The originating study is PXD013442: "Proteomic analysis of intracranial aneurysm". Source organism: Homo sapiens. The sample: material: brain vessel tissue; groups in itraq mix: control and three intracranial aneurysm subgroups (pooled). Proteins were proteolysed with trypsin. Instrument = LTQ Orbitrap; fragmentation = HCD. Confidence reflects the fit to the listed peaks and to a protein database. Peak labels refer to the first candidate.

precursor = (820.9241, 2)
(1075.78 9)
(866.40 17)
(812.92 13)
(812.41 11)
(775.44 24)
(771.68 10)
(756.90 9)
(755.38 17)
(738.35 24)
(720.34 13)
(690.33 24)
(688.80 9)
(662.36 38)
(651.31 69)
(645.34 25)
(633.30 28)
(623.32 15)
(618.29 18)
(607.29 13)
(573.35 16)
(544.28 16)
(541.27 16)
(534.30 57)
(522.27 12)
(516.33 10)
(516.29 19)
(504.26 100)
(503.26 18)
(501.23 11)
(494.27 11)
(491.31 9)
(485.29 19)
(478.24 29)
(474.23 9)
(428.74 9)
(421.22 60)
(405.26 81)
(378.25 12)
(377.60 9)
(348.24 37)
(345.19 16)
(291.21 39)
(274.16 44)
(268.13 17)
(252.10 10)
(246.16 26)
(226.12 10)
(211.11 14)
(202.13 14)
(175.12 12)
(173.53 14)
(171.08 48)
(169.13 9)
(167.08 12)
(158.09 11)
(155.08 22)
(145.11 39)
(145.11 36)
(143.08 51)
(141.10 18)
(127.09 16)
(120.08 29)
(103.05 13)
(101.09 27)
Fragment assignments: 504.26 b3-H2O, 651.31 b4, 421.22 b2, 534.30 y3, 274.16 b1, 291.21 y1, 662.36 y4, 348.24 y2, 120.08 F immonium, 633.30 b4-H2O, 246.16 a1, 645.34 y4-NH3, 775.44 y5, 738.35 b5, 516.29 y3-H2O, 866.40 b6, 623.32 a4, 720.34 b5-H2O, 522.27 b3, 812.41 precursor-NH3²⁺, 494.27 a3
ID: (itraq4)-EFTESQLQE(cam)GK(itraq4)
Confidence: moderate
Also possible: none close
Measured neutral mass: 1639.834 Da